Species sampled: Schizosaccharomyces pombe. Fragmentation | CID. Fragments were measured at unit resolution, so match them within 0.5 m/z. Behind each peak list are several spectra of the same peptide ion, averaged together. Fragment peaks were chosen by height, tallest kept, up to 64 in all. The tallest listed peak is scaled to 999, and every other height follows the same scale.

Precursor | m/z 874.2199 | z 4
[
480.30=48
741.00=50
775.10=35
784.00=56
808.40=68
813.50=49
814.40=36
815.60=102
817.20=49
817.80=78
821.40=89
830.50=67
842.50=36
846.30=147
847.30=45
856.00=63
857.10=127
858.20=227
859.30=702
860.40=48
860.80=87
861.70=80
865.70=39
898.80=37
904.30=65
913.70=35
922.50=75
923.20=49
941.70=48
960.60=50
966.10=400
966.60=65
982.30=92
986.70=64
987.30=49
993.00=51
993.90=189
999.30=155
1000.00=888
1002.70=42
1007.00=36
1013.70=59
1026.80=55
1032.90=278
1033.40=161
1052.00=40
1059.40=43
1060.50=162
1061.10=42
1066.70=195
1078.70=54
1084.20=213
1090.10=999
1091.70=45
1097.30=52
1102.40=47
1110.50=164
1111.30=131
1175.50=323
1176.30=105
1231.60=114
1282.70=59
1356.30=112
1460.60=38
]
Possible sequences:
* IIATVTGQFTIETFQESDLIVNITHHELVPK: 99%
Molecular formula: C159H253N39O49 | Explained intensity: 55% | Backbone bonds with an ion: 11 of 30
Peak assignments:
859.30	y7+
960.60	y8+
858.20	y15++
922.50	y16++
986.70	y17++
1110.50	y19++
1175.50	y20++
1231.60	y21++
821.40	y21+++
966.10	y25+++
1000.00	y26+++
1090.10	y29+++
842.50	y7-NH3+
815.60	y21-H2O+++
480.30	b5-H2O+
1060.50	y18++ or y28-H2O+++
860.40	y7+ isotope